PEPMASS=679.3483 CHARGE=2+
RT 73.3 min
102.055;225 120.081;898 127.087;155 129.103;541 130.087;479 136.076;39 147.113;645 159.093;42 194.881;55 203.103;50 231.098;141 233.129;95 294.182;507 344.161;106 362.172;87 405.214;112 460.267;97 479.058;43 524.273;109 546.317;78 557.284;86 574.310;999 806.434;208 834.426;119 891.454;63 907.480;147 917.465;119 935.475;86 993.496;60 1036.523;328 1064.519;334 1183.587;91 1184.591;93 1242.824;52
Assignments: y1 +K at 147.113, y2 +F at 294.182, y4 +TE at 524.273, b3 +[Carbamidomethyl]-RVF at 460.267, b4 +N at 574.310, b6 +PY at 834.426, b7 +T at 935.475, b8 +E at 1064.519, y1-H2O at 129.103, y1-NH3 at 130.087, y3-H2O at 405.214, b4-NH3 at 557.284, b7-H2O at 917.465, a4 at 546.317, a6 at 806.434, a7 at 907.480, a8 at 1036.523, internal-TE-CO at 203.103, internal-TE at 231.098, internal-PYT-H2O at 344.161, internal-PYT at 362.172, Imm-E at 102.055, Imm-F at 120.081, Imm-Y at 136.076
Best hit: [Carbamidomethyl]-RVFNPYTEFK (prob. 0.65)

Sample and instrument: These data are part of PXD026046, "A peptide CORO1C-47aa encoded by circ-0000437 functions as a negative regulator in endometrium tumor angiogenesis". Sample organism: Homo sapiens. Proteolysis was carried out with trypsin. Run on LTQ Orbitrap Elite, fragmented with HCD.